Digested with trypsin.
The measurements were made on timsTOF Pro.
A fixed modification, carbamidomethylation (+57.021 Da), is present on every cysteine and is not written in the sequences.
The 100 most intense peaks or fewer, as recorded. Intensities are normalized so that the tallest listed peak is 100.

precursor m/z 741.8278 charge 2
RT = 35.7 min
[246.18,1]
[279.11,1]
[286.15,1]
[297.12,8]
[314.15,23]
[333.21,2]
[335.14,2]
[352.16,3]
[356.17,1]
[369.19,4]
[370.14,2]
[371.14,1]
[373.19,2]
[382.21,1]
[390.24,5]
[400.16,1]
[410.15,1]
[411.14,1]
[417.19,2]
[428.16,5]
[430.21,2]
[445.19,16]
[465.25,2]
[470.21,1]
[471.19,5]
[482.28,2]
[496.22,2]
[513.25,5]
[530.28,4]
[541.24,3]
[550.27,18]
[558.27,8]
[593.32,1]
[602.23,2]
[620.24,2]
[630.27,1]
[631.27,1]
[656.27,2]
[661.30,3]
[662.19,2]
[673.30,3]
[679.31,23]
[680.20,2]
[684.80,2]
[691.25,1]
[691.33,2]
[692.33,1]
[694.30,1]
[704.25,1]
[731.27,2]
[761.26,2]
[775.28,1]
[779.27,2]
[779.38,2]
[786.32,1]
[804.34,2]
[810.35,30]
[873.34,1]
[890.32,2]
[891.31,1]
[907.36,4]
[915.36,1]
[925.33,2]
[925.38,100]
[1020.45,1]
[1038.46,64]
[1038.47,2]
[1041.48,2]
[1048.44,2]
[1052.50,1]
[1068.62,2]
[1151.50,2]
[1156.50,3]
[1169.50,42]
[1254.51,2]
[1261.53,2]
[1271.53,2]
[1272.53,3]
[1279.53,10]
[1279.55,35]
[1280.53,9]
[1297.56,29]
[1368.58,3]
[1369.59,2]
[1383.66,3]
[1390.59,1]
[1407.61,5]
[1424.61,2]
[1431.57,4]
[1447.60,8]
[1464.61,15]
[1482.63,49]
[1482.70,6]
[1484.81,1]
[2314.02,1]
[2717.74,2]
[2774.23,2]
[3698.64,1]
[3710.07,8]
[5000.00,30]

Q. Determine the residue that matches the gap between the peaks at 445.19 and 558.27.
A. The residue mass of leucine or isoleucine (L/I) is 113.08, which matches the gap of 113.08.

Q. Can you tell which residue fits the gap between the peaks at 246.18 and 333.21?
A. The interval measures 87.03 and matches serine (S), residue mass 87.03.

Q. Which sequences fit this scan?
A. GQQMIDMECGSVK, probability 99%

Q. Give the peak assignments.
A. y2 = 246.18 | a3 = 286.15 | b3-NH3 = 297.12 | b3 = 314.15 | y3 = 333.21 | int. QMI = 373.19 | y4 = 390.24 | a4 = 417.19 | b4-NH3 = 428.16 | b4 = 445.19 | a5 = 530.28 | b5-NH3 = 541.24 | y5 = 550.27 | b5 = 558.27 | b6-NH3 = 656.27 | y6-H2O = 661.30 | b6 = 673.30 | y6 = 679.31 | b7 = 804.34 | y7 = 810.35 | y8-H2O = 907.36 | y8 = 925.38 | y9-H2O = 1020.45 | y9 = 1038.46 | y10-H2O = 1151.50 | y10 = 1169.50 | y11-H2O = 1279.55 | y11 = 1297.56 | y12-H2O = 1407.61

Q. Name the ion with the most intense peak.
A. m/z 925.38 is due to y8, that is, the last 8 residues (DMECGSVK), charge 1+.

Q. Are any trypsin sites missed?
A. No site was missed.